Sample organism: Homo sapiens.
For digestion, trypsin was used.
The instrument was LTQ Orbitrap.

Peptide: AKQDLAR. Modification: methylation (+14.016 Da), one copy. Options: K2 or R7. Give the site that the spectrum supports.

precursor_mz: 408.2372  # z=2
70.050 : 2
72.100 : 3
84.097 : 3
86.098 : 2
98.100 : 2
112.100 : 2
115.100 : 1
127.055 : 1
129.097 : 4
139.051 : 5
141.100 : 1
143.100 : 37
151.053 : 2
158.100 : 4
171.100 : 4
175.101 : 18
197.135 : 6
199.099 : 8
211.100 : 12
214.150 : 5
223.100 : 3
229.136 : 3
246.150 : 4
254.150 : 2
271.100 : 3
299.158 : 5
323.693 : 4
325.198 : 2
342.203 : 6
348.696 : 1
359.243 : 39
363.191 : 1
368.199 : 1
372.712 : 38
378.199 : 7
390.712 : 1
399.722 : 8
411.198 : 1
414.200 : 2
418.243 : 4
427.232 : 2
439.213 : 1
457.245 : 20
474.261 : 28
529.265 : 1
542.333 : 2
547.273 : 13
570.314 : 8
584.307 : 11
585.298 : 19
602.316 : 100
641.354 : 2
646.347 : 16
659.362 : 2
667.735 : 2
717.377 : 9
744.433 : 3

The observation of y3 at 359.243, y4 at 474.261 and y5 at 602.316 is consistent with K2 and inconsistent with R7. Result: site K2, AK[Methyl]QDLAR.

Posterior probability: 90%
Ions assigned:
246.150 y2
359.243 y3
474.261 y4
602.316 y5
744.433 y6
372.712 y6^2+
214.150 b2
342.203 b3
457.245 b4
570.314 b5
641.354 b6
584.307 y5-18
585.298 y5-17
399.722 parent-17^2+
86.098 imm. L/I